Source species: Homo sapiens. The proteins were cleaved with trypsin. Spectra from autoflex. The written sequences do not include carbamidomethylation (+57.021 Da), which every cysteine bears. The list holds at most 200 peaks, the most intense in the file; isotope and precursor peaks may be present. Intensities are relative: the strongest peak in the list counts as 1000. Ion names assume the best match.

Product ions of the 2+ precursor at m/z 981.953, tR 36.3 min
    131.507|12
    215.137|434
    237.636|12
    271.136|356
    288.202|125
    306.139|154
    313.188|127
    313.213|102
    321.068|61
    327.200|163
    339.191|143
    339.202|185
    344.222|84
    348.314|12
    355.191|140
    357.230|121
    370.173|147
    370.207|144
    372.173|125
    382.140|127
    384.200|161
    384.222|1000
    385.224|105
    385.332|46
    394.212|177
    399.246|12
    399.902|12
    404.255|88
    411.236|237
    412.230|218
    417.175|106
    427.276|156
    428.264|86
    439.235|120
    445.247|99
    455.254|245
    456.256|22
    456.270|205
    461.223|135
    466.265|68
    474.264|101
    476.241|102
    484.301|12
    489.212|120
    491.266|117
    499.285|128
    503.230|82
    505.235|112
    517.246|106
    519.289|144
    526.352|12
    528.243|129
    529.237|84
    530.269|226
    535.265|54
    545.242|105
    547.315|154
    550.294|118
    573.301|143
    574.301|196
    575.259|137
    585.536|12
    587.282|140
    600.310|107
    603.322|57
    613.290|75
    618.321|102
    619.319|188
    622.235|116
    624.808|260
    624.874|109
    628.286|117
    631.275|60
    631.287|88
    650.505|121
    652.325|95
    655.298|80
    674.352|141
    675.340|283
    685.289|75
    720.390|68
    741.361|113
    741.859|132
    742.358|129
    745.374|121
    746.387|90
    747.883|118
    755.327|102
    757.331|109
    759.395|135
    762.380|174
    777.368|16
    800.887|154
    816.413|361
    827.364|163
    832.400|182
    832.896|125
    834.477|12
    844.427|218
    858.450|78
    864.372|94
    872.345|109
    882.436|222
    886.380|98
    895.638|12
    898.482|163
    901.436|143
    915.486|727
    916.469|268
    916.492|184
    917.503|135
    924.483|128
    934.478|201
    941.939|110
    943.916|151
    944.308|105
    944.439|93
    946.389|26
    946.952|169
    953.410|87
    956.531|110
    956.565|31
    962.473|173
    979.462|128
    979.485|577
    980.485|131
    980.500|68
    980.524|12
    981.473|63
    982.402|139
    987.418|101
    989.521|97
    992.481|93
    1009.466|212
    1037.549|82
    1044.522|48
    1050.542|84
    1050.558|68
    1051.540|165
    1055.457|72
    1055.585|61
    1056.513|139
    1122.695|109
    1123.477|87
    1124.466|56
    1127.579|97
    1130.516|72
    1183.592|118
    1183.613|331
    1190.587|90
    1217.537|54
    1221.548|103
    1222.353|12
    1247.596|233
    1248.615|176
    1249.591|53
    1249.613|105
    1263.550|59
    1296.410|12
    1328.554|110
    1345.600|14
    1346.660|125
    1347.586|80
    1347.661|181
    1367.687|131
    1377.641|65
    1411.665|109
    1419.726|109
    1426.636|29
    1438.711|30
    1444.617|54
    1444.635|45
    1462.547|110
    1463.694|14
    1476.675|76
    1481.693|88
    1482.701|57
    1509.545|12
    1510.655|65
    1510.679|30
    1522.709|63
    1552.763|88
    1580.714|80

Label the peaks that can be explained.
288.202 -> y(2)+, 547.315 -> y(5)+, 882.436 -> y(8)+, 979.485 -> y(9)+, 1217.537 -> y(11)+, 1345.600 -> y(13)+, 313.188 -> b(3)+, 384.222 -> b(4)+, 455.254 -> b(5)+, 618.321 -> b(6)+, 675.340 -> b(7)+, 746.387 -> b(8)+, 915.486 -> y(9)-CH4SO+, 962.473 -> y(9)-NH3+, 517.246 -> y(10)-NH3++, 1190.587 -> y(12)-H3PO4+, 1247.596 -> y(13)-H3PO4+, 1328.554 -> y(13)-NH3+, 1444.635 -> y(14)-CH4SO+, 1481.693 -> y(15)-H3PO4+, 741.361 -> y(15)-H3PO4++, 1552.763 -> y(16)-H3PO4+, 600.310 -> b(6)-H2O+, 1476.675 -> b(16)-H3PO4+, 1510.655 -> b(16)-CH4SO+, 385.224 -> b(4)+ iso1, 456.256 -> b(5)+ iso1, 741.859 -> y(15)-H3PO4++ iso1, 742.358 -> y(15)-H3PO4++ iso2, 916.492 -> y(9)-CH4SO+ iso1, 917.503 -> y(9)-CH4SO+ iso2, 980.485 -> y(9)+ iso1, 1482.701 -> y(15)-H3PO4+ iso1

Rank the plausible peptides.
- ALQAAYGAS[+79.9663]APSM[+15.9949]TSATLR | 99%

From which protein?
Aldo-keto reductase family 7 member A3 (AKR7A3, O95154), residues 251 to 269.

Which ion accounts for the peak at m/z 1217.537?
The peak at m/z 1217.537 is the ion y(11)+, which here means the last 11 residues (SAPSMTSATLR), charge 1+.

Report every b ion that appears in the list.
b3, b4, b5, b6, b7 and b8.